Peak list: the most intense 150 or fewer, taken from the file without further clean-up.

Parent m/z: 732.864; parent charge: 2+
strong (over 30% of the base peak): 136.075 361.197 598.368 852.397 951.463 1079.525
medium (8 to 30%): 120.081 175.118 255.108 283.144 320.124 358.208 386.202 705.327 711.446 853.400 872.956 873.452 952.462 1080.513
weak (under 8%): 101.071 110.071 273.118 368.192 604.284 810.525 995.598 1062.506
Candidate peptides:
1. GASGLQVFTQDWR | confident, 99%
Molecular formula: C65H97N19O20; Explained intensity: 68%; Backbone bonds with an ion: 8 of 12; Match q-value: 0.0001; Organism: Pseudomonas putida; Neutral mass: 1463.713 Da; Residues whose order the peaks leave open: G1-G4, Q10-D11
Peaks accounted for:
- y1, 175.118
- y2, 361.197
- y4, 604.284
- y5, 705.327
- y6, 852.397
- y7, 951.463
- y8, 1079.525
- b4, 273.118
- b5, 386.202
- y8-NH3, 1062.506
- b4-H2O, 255.108
- b5-H2O, 368.192
- a2, 101.071
- a5, 358.208
- Imm-F, 120.081
- y6 13C, 853.400
- y7 13C, 952.462

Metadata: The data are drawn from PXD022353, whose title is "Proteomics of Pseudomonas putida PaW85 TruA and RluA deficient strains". This sample is of Pseudomonas putida KT2440 origin. Peptides were generated by digestion with trypsin. Spectra from LTQ Orbitrap XL.